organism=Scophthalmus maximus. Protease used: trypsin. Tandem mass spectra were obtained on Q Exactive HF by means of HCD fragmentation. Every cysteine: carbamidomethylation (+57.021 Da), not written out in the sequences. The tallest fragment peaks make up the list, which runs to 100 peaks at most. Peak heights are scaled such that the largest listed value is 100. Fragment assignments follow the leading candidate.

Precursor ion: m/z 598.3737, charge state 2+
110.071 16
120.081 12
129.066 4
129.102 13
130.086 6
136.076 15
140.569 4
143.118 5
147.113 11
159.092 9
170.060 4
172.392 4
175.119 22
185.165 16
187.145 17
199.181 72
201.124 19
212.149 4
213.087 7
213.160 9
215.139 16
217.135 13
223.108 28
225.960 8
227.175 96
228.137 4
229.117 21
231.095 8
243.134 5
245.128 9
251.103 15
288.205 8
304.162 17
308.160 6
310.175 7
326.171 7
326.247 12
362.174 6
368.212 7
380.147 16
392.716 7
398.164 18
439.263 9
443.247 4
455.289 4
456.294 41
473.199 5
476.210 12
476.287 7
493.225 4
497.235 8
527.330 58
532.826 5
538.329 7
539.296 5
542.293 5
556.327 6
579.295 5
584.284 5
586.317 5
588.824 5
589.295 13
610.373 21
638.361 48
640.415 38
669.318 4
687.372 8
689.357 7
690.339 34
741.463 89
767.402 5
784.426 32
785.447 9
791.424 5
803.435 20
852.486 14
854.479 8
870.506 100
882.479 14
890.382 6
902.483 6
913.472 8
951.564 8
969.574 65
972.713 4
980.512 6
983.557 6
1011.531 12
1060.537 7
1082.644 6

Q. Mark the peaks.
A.
mz,ion
870.506,y8
227.175,b2
741.463,y7
199.181,a2
969.574,y9
527.330,y5
456.294,y4
640.415,y6
175.119,y1
187.145,TI-CO internal
185.165,LV-CO internal
215.139,TI internal
326.247,b3
213.160,LV internal
439.263,y4-NH3
288.205,y2
951.564,y9-H2O
538.329,b5-H2O
476.287,y9-H2O^2+
532.826,y10-H2O^2+
455.289,b4

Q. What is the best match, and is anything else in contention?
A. LLVETIAPAIR
Confidence: high
Competing matches: n/a
Likely co-fragmented peptide: DIRPGVPFEPTYIYK, charge 3, m/z 598.99; its peaks: y1 147.113, b2 229.117, y2 310.175, b5 539.296, b6 638.361, y5 687.372, y6 784.426, b8 882.479, y7 913.472, b9 1011.531, y8 1060.537